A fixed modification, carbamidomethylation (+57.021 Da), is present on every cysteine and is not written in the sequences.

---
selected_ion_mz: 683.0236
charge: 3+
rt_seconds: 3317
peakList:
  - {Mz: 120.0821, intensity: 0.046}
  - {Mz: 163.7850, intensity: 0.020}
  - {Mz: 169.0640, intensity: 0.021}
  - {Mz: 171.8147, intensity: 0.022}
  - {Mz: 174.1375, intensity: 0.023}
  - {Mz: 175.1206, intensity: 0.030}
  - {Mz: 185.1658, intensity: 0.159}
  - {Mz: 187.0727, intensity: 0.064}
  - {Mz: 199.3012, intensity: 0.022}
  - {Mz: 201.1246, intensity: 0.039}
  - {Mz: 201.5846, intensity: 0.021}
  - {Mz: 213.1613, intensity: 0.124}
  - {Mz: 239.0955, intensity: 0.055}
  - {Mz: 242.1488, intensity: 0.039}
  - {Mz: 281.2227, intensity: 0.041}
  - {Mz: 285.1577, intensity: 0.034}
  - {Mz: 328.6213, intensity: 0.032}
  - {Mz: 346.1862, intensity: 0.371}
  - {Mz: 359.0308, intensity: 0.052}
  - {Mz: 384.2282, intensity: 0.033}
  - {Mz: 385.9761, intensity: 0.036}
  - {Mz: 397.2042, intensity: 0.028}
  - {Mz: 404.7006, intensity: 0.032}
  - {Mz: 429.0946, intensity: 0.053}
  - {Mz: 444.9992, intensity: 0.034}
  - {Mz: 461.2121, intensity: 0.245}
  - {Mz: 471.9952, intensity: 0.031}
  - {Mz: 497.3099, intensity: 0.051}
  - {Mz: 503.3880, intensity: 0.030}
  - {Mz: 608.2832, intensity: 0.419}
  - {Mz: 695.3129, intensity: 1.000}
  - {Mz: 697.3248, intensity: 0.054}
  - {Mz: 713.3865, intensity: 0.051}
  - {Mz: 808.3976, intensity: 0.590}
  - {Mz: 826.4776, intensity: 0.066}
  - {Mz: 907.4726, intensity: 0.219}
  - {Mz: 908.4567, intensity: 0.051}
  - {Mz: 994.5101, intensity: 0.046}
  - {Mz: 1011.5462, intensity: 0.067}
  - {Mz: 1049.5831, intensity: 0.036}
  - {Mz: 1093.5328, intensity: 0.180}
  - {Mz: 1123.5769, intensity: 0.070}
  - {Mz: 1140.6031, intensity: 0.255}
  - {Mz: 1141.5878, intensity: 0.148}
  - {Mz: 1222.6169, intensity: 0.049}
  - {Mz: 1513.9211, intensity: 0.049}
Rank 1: VLGNLSEIQGEVLSFDGNR [99%]
Modified residues: none; Formula: C88H143N25O31; Precursor error: +5.3 ppm; Bond coverage: 14 of 18; Source protein: BAG family molecular chaperone regulator 5 (BAG5, Q9UL15); Precursor neutral mass: 2046.049 Da
Peak identities:
120.0821 immonium F
175.1206 y(1)
185.1658 a(2)
187.0727 internal GE
201.1246 internal LS
213.1613 b(2)
285.1577 internal LGN
346.1862 y(3)
384.2282 b(4)
404.7006 y(7)²⁺
461.2121 y(4)
497.3099 b(5)
608.2832 y(5)
695.3129 y(6)
713.3865 b(7)
808.3976 y(7)
826.4776 b(8)
907.4726 y(8)
994.5101 b(10)-NH3
1011.5462 b(10)
1093.5328 y(10)
1123.5769 b(11)-NH3
1140.6031 b(11)
1222.6169 b(12)-NH3

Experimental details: Sample origin: Homo sapiens. Fragmentation was done with HCD.